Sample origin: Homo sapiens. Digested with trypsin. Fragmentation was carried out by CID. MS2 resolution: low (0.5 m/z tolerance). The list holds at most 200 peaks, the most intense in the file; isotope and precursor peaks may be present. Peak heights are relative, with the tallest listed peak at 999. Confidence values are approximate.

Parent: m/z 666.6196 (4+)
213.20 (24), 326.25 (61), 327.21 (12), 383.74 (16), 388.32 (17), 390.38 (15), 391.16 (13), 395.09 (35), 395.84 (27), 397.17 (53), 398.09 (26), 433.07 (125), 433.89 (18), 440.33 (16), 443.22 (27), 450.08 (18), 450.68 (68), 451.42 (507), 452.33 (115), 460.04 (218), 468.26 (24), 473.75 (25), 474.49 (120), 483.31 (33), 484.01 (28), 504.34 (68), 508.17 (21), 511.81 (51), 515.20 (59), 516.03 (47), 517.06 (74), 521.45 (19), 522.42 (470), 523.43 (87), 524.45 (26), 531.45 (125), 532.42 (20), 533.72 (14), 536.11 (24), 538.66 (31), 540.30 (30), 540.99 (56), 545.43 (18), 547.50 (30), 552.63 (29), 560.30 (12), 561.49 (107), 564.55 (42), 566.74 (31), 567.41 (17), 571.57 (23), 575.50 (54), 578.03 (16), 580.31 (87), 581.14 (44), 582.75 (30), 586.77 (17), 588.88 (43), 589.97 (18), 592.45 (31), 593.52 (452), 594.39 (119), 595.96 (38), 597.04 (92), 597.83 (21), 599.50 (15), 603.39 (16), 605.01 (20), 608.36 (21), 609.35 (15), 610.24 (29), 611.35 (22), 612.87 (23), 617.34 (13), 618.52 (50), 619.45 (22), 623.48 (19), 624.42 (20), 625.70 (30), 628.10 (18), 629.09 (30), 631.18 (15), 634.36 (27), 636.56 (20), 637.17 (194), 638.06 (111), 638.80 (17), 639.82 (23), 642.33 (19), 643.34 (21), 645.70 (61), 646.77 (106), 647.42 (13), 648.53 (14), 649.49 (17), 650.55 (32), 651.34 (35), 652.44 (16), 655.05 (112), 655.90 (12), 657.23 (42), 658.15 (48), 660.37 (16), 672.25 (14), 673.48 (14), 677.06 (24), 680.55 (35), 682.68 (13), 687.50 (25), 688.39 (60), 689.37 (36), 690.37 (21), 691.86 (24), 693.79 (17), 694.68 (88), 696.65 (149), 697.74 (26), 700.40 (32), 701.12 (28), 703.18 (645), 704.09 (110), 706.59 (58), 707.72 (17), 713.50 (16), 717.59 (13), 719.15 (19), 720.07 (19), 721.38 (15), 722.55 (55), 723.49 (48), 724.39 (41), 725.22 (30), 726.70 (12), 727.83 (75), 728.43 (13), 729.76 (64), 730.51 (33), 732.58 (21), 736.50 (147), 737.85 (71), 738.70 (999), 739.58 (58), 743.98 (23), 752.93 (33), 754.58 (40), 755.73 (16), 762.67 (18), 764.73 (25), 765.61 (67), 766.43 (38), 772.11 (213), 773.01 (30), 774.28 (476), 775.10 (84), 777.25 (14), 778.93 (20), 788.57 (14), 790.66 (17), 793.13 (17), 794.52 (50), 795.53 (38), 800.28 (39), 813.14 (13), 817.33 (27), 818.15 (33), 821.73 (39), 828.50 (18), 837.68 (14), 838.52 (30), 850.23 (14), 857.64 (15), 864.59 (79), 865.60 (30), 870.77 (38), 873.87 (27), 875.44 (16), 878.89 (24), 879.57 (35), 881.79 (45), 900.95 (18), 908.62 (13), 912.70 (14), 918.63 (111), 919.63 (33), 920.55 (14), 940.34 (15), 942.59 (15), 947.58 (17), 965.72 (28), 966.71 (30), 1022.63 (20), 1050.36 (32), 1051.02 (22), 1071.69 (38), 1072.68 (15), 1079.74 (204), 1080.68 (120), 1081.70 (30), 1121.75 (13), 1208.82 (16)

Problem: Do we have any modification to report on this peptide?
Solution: Yes, a TMTpro tag on K22.

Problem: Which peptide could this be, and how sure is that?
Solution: NHTSALGLLDVAQALEQNHSLK[TMTpro]
ID confidence: 0.99

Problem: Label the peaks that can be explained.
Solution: 451.42 -> y1+ | 651.34 -> y3+ | 637.17 -> y8++ | 772.11 -> y11++ | 794.52 -> b8+ | 1022.63 -> b10+ | 561.49 -> b11++ | 597.04 -> b12++ | 696.65 -> b14++ | 738.70 -> b21+++ | 452.33 -> y1+ M+1 | 652.44 -> y3+ M+1